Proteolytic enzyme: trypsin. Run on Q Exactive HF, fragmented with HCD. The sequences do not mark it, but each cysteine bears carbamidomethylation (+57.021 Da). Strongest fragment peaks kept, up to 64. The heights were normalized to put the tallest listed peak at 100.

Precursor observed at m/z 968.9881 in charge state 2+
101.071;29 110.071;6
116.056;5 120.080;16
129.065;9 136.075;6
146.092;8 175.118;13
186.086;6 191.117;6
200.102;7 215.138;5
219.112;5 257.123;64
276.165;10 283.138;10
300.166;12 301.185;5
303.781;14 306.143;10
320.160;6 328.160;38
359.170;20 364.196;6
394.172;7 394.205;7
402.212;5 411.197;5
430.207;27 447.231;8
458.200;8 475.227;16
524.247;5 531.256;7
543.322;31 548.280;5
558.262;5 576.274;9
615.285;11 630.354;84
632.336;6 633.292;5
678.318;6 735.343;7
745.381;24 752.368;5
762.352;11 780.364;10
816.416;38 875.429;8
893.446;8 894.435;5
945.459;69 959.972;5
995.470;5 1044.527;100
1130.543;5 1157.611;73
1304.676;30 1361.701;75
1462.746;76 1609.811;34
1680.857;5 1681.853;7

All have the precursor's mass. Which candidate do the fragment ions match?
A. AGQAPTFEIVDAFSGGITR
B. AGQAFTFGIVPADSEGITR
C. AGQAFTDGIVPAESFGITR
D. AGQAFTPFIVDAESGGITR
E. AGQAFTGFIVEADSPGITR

AGQAFTGFIVEADSPGITR, option E. Matches among the b and y ions: 7 for A, 16 for B, 11 for C, 11 for D and 22 for E.

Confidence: very strong
Assignments:
101.071,a2
120.080,imm(F)
129.065,b2
175.118,y1
186.086,internal-GQ
191.117,internal-AF-CO
200.102,internal-QA
215.138,internal-IT
219.112,internal-AF
257.123,b3
276.165,y2
300.166,a4
306.143,internal-FTG
320.160,internal-AFT
328.160,b4
447.231,a5
458.200,b5-NH3
475.227,b5
543.322,y5
548.280,a6
558.262,b6-H2O
576.274,b6
615.285,b7-H2O
630.354,y6
633.292,b7
745.381,y7
752.368,a8
762.352,b8-H2O
780.364,b8
816.416,y8
875.429,b9-H2O
893.446,b9
945.459,y9
1044.527,y10
1157.611,y11
1304.676,y12
1361.701,y13
1462.746,y14
1609.811,y15
1680.857,y16
1681.853,y16 isotope